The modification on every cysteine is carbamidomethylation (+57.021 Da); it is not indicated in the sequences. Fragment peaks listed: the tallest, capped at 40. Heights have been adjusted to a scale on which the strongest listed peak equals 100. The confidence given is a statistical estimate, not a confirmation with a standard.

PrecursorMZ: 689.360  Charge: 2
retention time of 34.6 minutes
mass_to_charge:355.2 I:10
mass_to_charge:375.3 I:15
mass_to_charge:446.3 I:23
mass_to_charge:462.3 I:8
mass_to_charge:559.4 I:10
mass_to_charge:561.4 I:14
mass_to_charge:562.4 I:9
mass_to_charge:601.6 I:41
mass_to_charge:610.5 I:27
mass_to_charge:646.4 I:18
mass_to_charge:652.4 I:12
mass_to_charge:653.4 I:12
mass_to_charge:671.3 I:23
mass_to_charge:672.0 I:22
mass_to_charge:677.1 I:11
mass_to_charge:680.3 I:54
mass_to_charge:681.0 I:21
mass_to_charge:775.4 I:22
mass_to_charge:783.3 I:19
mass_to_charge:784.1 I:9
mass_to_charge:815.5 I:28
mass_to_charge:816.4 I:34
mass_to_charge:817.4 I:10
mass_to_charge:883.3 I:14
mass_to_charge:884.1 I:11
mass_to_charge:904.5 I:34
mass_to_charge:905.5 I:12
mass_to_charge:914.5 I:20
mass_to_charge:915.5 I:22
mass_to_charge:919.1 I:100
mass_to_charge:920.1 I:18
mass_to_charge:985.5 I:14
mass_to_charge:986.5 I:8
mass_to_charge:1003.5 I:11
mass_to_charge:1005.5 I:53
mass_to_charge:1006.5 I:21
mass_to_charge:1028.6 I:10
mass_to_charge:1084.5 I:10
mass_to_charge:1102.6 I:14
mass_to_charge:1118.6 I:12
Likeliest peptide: SATLTEESLAVEK - secure
Chemical formula: C58H100N14O24
Monoisotopic mass: 1376.7035 Da
Share of listed intensity explained: 51%
Cleavages seen: 10 of 12
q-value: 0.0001
Protein's organism: Chlamydomonas reinhardtii
Measured neutral mass: 1376.705 Da
Peaks accounted for: [(355.2, "b4-H2O"), (375.3, "y3"), (446.3, "y4"), (559.4, "y5"), (601.6, "y11-H2O²⁺"), (610.5, "y11²⁺"), (646.4, "y6"), (680.3, "parent-H2O²⁺"), (775.4, "y7"), (904.5, "y8"), (905.5, "y8+i"), (914.5, "b9-H2O"), (985.5, "b10-H2O"), (986.5, "b10-H2O+i"), (1003.5, "b10"), (1005.5, "y9"), (1006.5, "y9+i"), (1084.5, "b11-H2O"), (1102.6, "b11"), (1118.6, "y10")]

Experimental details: Origin (species): Chlamydomonas reinhardtii. Sample conditions: run type: fraction series; material: whole cells; fraction: 50. Proteins were subjected to digestion with trypsin. Peptide fragmentation: CID. Low-resolution MS/MS; allow 0.5 m/z on fragment masses.